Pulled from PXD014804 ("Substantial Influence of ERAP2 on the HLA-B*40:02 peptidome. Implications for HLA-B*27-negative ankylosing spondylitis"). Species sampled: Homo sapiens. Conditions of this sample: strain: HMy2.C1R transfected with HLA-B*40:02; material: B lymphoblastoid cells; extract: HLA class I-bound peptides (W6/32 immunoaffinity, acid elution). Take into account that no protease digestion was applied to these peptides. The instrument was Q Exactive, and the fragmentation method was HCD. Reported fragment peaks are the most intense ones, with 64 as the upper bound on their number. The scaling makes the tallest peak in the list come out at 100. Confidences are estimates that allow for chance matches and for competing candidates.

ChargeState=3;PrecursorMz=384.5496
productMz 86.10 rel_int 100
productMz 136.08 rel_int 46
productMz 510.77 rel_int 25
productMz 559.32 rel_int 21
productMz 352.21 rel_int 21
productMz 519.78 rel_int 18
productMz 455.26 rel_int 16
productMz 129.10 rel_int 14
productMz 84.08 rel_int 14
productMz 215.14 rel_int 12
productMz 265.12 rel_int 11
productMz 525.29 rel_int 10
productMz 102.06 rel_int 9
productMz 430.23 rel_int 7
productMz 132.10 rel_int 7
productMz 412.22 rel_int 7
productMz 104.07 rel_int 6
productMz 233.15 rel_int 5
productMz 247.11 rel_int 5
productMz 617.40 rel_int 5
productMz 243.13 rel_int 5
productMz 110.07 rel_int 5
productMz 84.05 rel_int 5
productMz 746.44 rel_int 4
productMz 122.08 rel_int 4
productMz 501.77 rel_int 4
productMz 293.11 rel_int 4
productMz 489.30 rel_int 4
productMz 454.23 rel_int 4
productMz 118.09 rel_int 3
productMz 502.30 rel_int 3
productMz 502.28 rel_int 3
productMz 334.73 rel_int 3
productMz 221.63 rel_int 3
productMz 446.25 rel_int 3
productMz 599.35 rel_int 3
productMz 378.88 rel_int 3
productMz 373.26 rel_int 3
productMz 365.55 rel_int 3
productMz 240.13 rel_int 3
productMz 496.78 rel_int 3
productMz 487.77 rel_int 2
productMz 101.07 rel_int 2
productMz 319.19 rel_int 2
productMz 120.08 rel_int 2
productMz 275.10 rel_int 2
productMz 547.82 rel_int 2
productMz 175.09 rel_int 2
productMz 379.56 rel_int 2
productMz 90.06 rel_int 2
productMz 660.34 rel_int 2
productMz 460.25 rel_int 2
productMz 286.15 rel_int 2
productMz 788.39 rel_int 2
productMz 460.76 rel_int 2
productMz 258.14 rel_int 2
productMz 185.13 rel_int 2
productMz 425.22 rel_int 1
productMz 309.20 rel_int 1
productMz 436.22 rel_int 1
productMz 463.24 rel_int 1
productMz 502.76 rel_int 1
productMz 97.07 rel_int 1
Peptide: IEYEKKQTL
Confidence: 99%
Modifications: none
Share of listed intensity explained: 65%
Bonds covered: 7 of 8
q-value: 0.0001
From protein: BTB/POZ domain-containing protein 1 (BTBD1, Q9H0C5)
Residues: 383-391
Species: Homo sapiens
Measured neutral mass: 1150.627 Da
Order not shown by the fragments: K6-Q7
Peak identities: E-H2O immonium 84.05, K-NH3 immonium 84.08, L/I immonium 86.10, Q immonium 101.07, E immonium 102.06, y1 132.10, Y immonium 136.08, a2 215.14, y2 233.15, internal EK-H2O 240.13, b2 243.13, internal EK 258.14, internal EY-CO 265.12, internal EY-H2O 275.10, internal EY 293.11, y5^2+ 309.20, y7-H2O^2+ 446.25, y7^2+ 455.26, b7^2+ 460.25, y4 489.30, b8-H2O^2+ 501.77, b8^2+ 510.77, y8^2+ 519.78, y5 617.40, y6 746.44